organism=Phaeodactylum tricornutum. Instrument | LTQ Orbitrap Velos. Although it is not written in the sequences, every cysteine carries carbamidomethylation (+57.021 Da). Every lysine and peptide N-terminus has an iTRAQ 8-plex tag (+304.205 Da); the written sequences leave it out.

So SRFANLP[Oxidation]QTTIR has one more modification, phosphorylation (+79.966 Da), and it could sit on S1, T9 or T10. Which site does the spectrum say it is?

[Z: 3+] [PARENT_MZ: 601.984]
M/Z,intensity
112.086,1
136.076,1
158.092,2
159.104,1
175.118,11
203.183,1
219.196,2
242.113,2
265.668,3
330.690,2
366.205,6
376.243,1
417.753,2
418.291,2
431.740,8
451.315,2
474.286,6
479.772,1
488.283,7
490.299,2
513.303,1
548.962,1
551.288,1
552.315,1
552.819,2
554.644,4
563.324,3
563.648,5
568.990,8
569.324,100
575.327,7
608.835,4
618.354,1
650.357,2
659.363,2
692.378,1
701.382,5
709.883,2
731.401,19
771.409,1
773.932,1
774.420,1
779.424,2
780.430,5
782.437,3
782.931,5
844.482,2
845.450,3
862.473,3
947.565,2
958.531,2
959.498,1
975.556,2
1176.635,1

On the basis of y6^2 at 366.205, y6 at 731.401 and y8 at 958.531, the site that fits is S1, not T9. On the basis of y6^2 at 366.205, y6 at 731.401 and y8 at 958.531, the site that fits is S1, not T10. The peptide is S[Phospho]RFANLP[Oxidation]QTTIR; the site is S1.

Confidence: very strong, 99%
Fragment ions:
m/z 569.32: p-H3PO4^3
m/z 731.40: y6
m/z 175.12: y1
m/z 431.74: b5-H3PO4^2
m/z 488.28: b6-H3PO4^2
m/z 366.21: y6^2
m/z 608.84: b8-H3PO4^2
m/z 862.47: b5-H3PO4
m/z 265.67: b2-H3PO4^2
m/z 659.36: b9-H3PO4^2
m/z 958.53: y8
m/z 490.30: y4
m/z 242.11: int P[Oxidation]Q
m/z 709.88: b10-H3PO4^2
m/z 975.56: b6-H3PO4
m/z 844.48: y7
m/z 158.09: y1-NH3
m/z 618.35: y5
m/z 1176.64: y10
m/z 479.77: y8^2
m/z 112.09: R-NH3 immonium